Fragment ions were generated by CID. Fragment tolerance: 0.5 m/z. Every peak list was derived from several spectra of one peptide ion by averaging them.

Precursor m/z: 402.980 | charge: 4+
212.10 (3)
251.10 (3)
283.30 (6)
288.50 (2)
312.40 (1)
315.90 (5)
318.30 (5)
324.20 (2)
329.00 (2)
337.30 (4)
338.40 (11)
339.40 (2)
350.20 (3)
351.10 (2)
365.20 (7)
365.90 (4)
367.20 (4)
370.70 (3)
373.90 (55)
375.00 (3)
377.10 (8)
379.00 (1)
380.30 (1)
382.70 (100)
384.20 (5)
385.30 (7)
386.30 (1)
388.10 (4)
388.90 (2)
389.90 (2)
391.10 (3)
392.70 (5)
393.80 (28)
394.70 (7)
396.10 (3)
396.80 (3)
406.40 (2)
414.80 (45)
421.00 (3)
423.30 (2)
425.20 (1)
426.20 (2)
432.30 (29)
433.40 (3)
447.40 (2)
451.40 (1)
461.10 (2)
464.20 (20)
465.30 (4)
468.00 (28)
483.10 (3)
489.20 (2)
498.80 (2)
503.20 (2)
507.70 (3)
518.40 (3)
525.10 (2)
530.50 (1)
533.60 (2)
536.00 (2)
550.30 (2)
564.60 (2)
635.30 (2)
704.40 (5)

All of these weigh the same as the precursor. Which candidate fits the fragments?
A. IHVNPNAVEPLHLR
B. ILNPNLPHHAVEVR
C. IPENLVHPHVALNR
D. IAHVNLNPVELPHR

Best fit: A
How many b and y ions does each candidate match? 19 for A, 8 for B, 3 for C and 7 for D.

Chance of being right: 99%
Explained peaks: 251.10 (b2), 338.40 (b6^2+), 350.20 (b3), 373.90 (b7^2+), 382.70 (y10^3+ or y6^2+), 432.30 (y7^2+), 464.20 (b4), 465.30 (b4 isotope), 468.00 (y8^2+)